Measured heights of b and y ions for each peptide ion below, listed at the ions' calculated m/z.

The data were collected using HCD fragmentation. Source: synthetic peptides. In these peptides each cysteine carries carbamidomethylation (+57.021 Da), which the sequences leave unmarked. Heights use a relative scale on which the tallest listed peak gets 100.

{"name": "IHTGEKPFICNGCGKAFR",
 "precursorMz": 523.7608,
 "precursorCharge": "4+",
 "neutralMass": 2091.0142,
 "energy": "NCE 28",
 "ions": [[251.15, 44, "b2"], [322.19, 4, "y2"], [352.20, 5, "b3"], [382.21, 3, "b7++"], [393.22, 8, "y3"], [455.74, 17, "b8++"], [476.23, 21, "y12+++"], [535.24, 14, "y9++"], [538.26, 6, "b5"], [580.95, 17, "y15+++"], [591.78, 13, "y10++"], [592.30, 13, "b10++"], [614.63, 100, "y16+++"], [649.32, 5, "b11++"], [660.32, 10, "y17+++"], [665.31, 15, "y11++"], [677.83, 3, "b12++"], [713.84, 37, "y12++"], [909.44, 4, "y8"], [910.48, 6, "b8"]]}

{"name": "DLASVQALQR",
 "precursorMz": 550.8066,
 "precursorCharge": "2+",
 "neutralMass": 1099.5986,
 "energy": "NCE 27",
 "ions": [[175.12, 40, "y1"], [229.12, 100, "b2"], [300.16, 47, "b3"], [303.18, 20, "y2"], [357.72, 8, "y6++"], [387.19, 16, "b4"], [416.26, 19, "y3"], [436.75, 19, "y8++"], [487.30, 38, "y4"], [615.36, 99, "y5"], [714.43, 59, "y6"], [801.46, 95, "y7"], [872.49, 89, "y8"]]}

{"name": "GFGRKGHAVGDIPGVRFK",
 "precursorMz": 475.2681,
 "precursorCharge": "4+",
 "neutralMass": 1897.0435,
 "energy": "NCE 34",
 "ions": [[147.11, 7, "y1"], [205.10, 2, "b2"], [262.12, 1, "b3"], [271.15, 1, "b8+++"], [275.18, 1, "y4++"], [294.18, 1, "y2"], [303.69, 1, "y5++"], [304.17, 2, "b9+++"], [323.18, 1, "b10+++"], [352.22, 64, "y6++"], [361.52, 5, "b11+++"], [363.21, 1, "y10+++"], [370.70, 13, "b7++"], [399.22, 1, "b12+++"], [406.22, 21, "b8++"], [408.76, 3, "y7++"], [418.22, 2, "b4"], [450.28, 4, "y3"], [455.75, 16, "b9++"], [466.27, 1, "y8++"], [484.26, 6, "b10++"], [494.78, 1, "y9++"], [535.63, 2, "b16+++"], [541.78, 100, "b11++"], [544.32, 1, "y10++"], [546.31, 2, "b5"], [546.32, 2, "y15+++"], [549.35, 6, "y4"], [565.33, 1, "y16+++"], [579.84, 1, "y11++"], [584.65, 1, "b17+++"], [598.32, 14, "b12++"], [603.34, 1, "b6"], [606.37, 39, "y5"], [614.35, 1, "y17+++"], [675.36, 1, "b14++"], [703.42, 37, "y6"], [740.40, 3, "b7"], [811.43, 1, "b8"], [816.51, 1, "y7"], [910.50, 1, "b9"], [931.54, 1, "y8"], [988.56, 1, "y9"], [1082.55, 1, "b11"]]}

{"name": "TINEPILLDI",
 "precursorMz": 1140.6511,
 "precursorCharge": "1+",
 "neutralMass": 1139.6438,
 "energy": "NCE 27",
 "ions": [[215.14, 8, "b2"], [329.18, 8, "b3"], [458.22, 37, "b4"], [473.30, 7, "y4"], [555.28, 14, "b5"], [668.36, 40, "b6"], [683.43, 100, "y6"], [781.45, 51, "b7"], [812.48, 5, "y7"], [894.53, 45, "b8"], [1009.56, 17, "b9"]]}

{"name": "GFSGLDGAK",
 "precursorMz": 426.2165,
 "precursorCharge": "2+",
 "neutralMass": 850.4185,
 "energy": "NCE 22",
 "ions": [[147.11, 2, "y1"], [205.10, 35, "b2"], [218.15, 1, "y2"], [252.14, 1, "y5++"], [275.17, 6, "y3"], [280.66, 1, "y6++"], [292.13, 6, "b3"], [324.17, 8, "y7++"], [349.15, 1, "b4"], [390.20, 5, "y4"], [397.71, 5, "y8++"], [462.23, 1, "b5"], [503.28, 5, "y5"], [560.30, 21, "y6"], [577.26, 1, "b6"], [647.34, 100, "y7"], [705.32, 1, "b8"]]}

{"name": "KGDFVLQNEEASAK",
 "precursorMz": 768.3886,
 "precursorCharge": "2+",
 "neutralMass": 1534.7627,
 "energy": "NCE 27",
 "ions": [[147.11, 35, "y1"], [186.12, 11, "b2"], [218.15, 28, "y2"], [301.15, 46, "b3"], [305.18, 36, "y3"], [376.22, 39, "y4"], [448.22, 18, "b4"], [505.26, 22, "y5"], [516.26, 5, "b9++"], [547.29, 59, "b5"], [580.78, 11, "b10++"], [616.30, 8, "b11++"], [634.30, 10, "y6"], [659.82, 6, "b12++"], [660.37, 39, "b6"], [695.34, 2, "b13++"], [704.34, 4, "y13++"], [748.35, 44, "y7"], [788.43, 23, "b7"], [876.41, 52, "y8"], [902.47, 7, "b8"], [989.49, 100, "y9"], [1031.52, 15, "b9"], [1088.56, 33, "y10"], [1160.56, 21, "b10"], [1231.60, 22, "b11"], [1235.63, 30, "y11"], [1318.63, 16, "b12"], [1350.65, 11, "y12"], [1389.66, 27, "b13"], [1407.68, 44, "y13"]]}

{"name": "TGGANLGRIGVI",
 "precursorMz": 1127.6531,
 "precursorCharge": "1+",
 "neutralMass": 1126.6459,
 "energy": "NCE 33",
 "ions": [[401.18, 33, "b5"], [514.26, 31, "b6"], [614.40, 17, "y6"], [727.38, 100, "b8"], [840.47, 17, "b9"], [969.58, 17, "y10"], [996.56, 65, "b11"]]}

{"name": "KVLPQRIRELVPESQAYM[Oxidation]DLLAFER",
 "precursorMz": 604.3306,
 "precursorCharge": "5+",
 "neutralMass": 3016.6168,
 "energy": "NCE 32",
 "ions": [[175.12, 23, "y1"], [226.12, 3, "y3++"], [228.17, 3, "b2"], [261.64, 1, "y4++"], [304.16, 8, "y2"], [318.18, 3, "y5++"], [341.25, 3, "b3"], [444.95, 3, "b11+++"], [451.23, 34, "y3"], [477.30, 2, "b12+++"], [505.75, 2, "y8++"], [520.32, 14, "b13+++"], [522.27, 91, "y4"], [549.33, 27, "b14+++"], [560.85, 1, "b9++"], [587.28, 1, "y9++"], [592.02, 36, "b15+++"], [615.70, 46, "b16+++"], [617.39, 2, "b10++"], [635.35, 100, "y5"], [666.93, 24, "b11++"], [670.05, 6, "b17+++"], [719.06, 3, "b18+++"], [748.44, 12, "y6"], [757.40, 18, "b19+++"], [779.98, 17, "b13++"], [823.49, 18, "b14++"], [863.46, 24, "y7"], [887.52, 32, "b15++"], [923.04, 46, "b16++"], [1004.57, 9, "b17++"], [1010.50, 6, "y8"], [1135.60, 6, "b19++"]]}

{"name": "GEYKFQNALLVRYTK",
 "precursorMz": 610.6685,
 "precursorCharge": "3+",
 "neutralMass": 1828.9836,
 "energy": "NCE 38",
 "ions": [[147.11, 19, "y1"], [187.07, 35, "b2"], [248.16, 7, "y2"], [333.70, 1, "y5++"], [350.13, 6, "b3"], [377.18, 3, "b6++"], [390.24, 9, "y6++"], [411.22, 10, "y3"], [434.20, 7, "b7++"], [446.78, 7, "y7++"], [469.72, 5, "b8++"], [478.23, 4, "b4"], [567.32, 23, "y4"], [603.35, 3, "y10++"], [625.30, 10, "b5"], [666.39, 60, "y5"], [676.89, 7, "y11++"], [710.39, 2, "b12++"], [740.94, 6, "y12++"], [753.36, 17, "b6"], [779.48, 100, "y6"], [822.47, 3, "y13++"], [867.40, 12, "b7"], [892.56, 46, "y7"], [938.44, 8, "b8"], [963.60, 17, "y8"], [1051.52, 2, "b9"], [1077.64, 19, "y9"], [1205.70, 7, "y10"], [1352.77, 8, "y11"]]}

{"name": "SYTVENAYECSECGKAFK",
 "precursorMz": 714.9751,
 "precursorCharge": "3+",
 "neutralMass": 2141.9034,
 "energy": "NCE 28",
 "ions": [[147.11, 42, "y1"], [251.10, 56, "b2"], [352.15, 21, "b3"], [365.22, 24, "y3"], [543.74, 20, "y9++"], [550.33, 10, "y5"], [689.79, 26, "y11++"], [710.37, 26, "y6"], [725.31, 31, "y12++"], [782.33, 74, "y13++"], [839.41, 12, "y7"], [846.85, 99, "y14++"], [896.39, 46, "y15++"], [926.44, 22, "y8"], [946.91, 100, "y16++"], [1086.47, 41, "y9"], [1215.51, 43, "y10"], [1378.58, 28, "y11"]]}